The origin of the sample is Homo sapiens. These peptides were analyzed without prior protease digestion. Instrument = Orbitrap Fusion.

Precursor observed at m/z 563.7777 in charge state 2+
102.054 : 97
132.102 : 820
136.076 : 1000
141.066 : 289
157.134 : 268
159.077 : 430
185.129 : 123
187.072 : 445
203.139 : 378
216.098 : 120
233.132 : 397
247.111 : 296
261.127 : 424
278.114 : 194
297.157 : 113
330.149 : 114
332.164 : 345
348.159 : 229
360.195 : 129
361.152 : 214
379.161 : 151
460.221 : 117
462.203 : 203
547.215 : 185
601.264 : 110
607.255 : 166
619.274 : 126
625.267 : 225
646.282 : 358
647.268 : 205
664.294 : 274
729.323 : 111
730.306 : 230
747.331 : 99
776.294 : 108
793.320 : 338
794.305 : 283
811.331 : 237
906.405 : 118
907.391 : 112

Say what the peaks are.
132.102 -> y1 +I; 203.139 -> y2 +A; 187.072 -> b2 +GE; 664.294 -> b6; 811.331 -> b7 +M(+15.99); 185.129 -> y2-H2O; 547.215 -> b5-H2O; 646.282 -> b6-H2O; 647.268 -> b6-NH3; 747.331 -> b7-CH4SO; 793.320 -> b7-H2O; 794.305 -> b7-NH3; 906.405 -> b8-H2O; 907.391 -> b8-NH3; 159.077 -> a2; 216.098 -> internal-NT; 233.132 -> internal-M(+15.99)L-CO; 247.111 -> internal-VM(+15.99); 261.127 -> internal-M(+15.99)L; 278.114 -> internal-YN; 330.149 -> internal-TVM(+15.99)-H2O; 332.164 -> internal-M(+15.99)LA; 348.159 -> internal-TVM(+15.99); 360.195 -> internal-VM(+15.99)L; 361.152 -> internal-YNT-H2O; 379.161 -> internal-YNT; 462.203 -> internal-NTVM(+15.99); 102.054 -> immonium E; 136.076 -> immonium Y

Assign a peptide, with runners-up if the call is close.
GEYNTVM(+15.99)LAI
Probability correct: 99%
Not ruled out: none found

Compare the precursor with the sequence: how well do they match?
The expected m/z is 563.7761, making the error +2.9 ppm.

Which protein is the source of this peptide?
Thioredoxin reductase 1, cytoplasmic (TXNRD1, Q16881), residues 432 to 441.

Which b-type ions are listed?
b2, b6 and b7.